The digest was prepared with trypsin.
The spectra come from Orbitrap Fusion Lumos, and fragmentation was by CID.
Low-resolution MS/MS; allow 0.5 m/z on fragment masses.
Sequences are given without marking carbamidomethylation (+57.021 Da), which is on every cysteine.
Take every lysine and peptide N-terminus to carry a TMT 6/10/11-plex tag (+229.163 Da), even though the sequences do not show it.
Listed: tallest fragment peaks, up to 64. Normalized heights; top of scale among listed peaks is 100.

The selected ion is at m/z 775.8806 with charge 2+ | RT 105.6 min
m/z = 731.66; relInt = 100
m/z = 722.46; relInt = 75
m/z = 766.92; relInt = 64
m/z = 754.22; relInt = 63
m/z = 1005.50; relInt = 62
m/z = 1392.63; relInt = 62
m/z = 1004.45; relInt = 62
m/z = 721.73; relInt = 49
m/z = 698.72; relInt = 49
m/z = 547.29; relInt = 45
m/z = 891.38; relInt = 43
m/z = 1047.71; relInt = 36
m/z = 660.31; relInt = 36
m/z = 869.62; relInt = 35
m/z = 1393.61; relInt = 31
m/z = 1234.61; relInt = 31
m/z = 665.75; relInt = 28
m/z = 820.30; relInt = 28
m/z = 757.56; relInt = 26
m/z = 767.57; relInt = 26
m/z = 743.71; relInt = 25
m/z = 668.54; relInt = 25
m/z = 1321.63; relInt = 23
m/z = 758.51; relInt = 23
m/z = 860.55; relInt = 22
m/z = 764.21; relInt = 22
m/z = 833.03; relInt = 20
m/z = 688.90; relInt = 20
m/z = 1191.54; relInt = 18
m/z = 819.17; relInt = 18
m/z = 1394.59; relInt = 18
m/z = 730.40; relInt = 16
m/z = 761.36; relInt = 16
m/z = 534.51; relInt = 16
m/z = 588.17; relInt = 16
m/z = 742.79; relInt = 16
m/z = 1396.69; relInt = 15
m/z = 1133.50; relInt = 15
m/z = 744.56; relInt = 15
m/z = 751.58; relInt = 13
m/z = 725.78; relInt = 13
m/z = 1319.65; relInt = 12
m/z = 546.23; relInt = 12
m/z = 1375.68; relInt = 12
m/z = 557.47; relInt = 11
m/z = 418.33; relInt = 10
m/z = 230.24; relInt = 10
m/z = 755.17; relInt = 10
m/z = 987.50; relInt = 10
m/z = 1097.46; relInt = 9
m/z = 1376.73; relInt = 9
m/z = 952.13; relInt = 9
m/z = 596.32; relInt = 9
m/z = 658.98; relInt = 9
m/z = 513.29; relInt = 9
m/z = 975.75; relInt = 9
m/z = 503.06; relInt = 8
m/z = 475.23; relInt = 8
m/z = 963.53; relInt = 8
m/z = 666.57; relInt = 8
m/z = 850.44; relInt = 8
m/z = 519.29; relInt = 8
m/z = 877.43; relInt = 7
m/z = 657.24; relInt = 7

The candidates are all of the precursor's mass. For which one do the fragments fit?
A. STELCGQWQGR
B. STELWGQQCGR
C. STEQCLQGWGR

The answer is A, STELCGQWQGR.

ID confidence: 0.99
Annotation:
mz,ion
546.23,y4
891.38,y7
1004.45,y8
1133.50,y9
1234.61,y10
418.33,b2
547.29,b3
660.31,b4
820.30,b5
877.43,b6
1005.50,b7
1191.54,b8
1319.65,b9
657.24,y5-17
987.50,b7-18
519.29,a3
766.92,precursor-18(2+)